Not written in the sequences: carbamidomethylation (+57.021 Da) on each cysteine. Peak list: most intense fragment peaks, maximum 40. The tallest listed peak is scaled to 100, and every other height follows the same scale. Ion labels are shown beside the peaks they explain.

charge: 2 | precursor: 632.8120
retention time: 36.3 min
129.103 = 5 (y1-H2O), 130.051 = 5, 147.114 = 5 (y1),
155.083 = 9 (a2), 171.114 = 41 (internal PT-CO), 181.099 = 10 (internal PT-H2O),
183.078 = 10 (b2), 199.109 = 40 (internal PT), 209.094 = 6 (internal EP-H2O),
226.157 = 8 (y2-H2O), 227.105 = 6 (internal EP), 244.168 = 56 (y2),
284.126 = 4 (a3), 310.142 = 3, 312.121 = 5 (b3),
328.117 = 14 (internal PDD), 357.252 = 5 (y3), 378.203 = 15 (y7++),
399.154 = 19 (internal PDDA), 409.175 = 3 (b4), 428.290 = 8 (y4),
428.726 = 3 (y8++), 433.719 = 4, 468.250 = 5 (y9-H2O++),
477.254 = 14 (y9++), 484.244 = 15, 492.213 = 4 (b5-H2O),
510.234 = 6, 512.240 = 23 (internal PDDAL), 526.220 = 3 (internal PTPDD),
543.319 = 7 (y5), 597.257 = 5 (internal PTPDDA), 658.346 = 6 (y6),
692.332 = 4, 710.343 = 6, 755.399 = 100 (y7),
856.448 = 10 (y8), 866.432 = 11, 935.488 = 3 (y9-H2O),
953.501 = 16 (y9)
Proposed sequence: [Gln->pyro-Glu]-QAEPTPDDALPK, confident
Elemental formula: C55H85N13O21 | Calculated monoisotopic mass: 1263.5983 Da | Precursor mass error: +8.8 ppm | Source protein: Protein VAC14 homolog (VAC14, Q08AM6) | Observed mass: 1263.609 Da

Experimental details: Derived from Homo sapiens. The peptides result from digestion with trypsin. Frag. method: HCD.